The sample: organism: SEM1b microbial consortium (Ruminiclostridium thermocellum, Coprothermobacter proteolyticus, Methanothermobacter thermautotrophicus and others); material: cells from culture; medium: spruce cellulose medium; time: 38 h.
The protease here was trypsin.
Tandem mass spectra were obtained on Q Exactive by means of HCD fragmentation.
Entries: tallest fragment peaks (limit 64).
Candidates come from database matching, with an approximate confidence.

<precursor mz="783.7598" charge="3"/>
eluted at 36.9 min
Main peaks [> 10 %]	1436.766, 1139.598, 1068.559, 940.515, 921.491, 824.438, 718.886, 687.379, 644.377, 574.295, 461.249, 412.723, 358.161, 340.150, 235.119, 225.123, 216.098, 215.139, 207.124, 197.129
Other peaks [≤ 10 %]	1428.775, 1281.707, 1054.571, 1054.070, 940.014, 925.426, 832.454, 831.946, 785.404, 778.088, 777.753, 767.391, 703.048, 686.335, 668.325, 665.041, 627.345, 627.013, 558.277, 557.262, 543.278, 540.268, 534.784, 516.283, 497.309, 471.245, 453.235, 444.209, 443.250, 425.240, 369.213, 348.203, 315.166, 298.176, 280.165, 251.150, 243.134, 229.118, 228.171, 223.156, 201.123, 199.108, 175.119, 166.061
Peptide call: EIDLSQVKPTVAFPHLPSNTR
Confidence in the match: confident, 99%
Mods: none; Calculated mass: 2348.2488 Da; Precursor error: +3.7 ppm; Matched intensity: 92%; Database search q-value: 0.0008; Specificity: one end was not made by the enzyme
Fragment ions: 175.119 [y1], 199.108 [int. PT], 201.123 [int. LS], 207.124 [int. PH-CO], 215.139 [a2], 216.098 [int. SQ], 223.156 [int. HL-CO], 225.123 [b2-H2O], 228.171 [int. VK], 229.118 [int. ID], 235.119 [int. PH], 243.134 [b2], 251.150 [int. HL], 280.165 [int. PTV-H2O], 298.176 [int. PTV], 315.166 [int. SQV], 340.150 [b3-H2O], 348.203 [int. PHL], 358.161 [b3], 369.213 [int. PTVA], 412.723 [y7 2+], 443.250 [a4], 444.209 [int. DLSQ], 453.235 [b4-H2O], 461.249 [y8 2+], 471.245 [b4], 516.283 [int. PTVAF], 534.784 [y9 2+], 540.268 [b5-H2O], 557.262 [y5-NH3], 558.277 [b5], 574.295 [y5], 668.325 [b6-H2O], 686.335 [b6], 687.379 [y6], 703.048 [y19 3+], 718.886 [y13 2+], 767.391 [b7-H2O], 777.753 [parent-H2O 3+], 778.088 [parent-NH3 3+], 785.404 [b7], 824.438 [y7], 831.946 [b15 2+], 832.454 [b15 2+ M+1], 921.491 [y8], 940.014 [y17 2+], 940.515 [y17 2+ M+1], 1054.070 [y19 2+], 1054.571 [y19 2+ M+1], 1068.559 [y9], 1139.598 [y10], 1281.707 [b12], 1428.775 [b13], 1436.766 [y13]